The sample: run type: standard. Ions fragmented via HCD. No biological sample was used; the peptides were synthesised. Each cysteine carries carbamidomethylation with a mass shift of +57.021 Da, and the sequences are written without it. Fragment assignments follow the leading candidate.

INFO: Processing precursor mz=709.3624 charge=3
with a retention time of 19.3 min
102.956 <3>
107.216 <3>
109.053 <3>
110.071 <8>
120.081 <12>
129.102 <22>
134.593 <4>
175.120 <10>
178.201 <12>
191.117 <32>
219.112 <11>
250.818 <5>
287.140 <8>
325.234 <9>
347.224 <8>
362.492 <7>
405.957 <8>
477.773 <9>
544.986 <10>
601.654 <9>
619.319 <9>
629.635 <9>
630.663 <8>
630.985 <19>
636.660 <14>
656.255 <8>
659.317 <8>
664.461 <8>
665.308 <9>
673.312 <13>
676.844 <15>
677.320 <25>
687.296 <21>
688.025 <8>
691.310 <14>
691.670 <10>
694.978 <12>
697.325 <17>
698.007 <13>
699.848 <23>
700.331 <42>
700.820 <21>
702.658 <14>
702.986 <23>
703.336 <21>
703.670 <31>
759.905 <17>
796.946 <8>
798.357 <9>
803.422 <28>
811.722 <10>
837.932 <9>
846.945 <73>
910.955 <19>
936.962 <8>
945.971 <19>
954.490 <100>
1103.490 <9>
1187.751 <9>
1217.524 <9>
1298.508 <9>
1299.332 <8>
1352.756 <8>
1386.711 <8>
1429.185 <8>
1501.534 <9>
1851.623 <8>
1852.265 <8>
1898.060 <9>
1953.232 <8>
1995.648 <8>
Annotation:
759.905: y13^2+
803.422: y14^2+
910.955: y16^2+
954.490: y17^2+
636.660: y17^3+
219.112: b2
846.945: b15^2+
129.102: y1-H2O
945.971: y17-NH3^2+
837.932: b15-H2O^2+
191.117: a2
110.071: imm(H)
120.081: imm(F)
Sequence: AFSQSSALIQHQRTHTGEK (good)
PTMs: none | Calculated monoisotopic mass: 2125.0665 Da | Precursor error: -0.5 ppm | Intensity explained: 35% | Observed mass: 2125.065 Da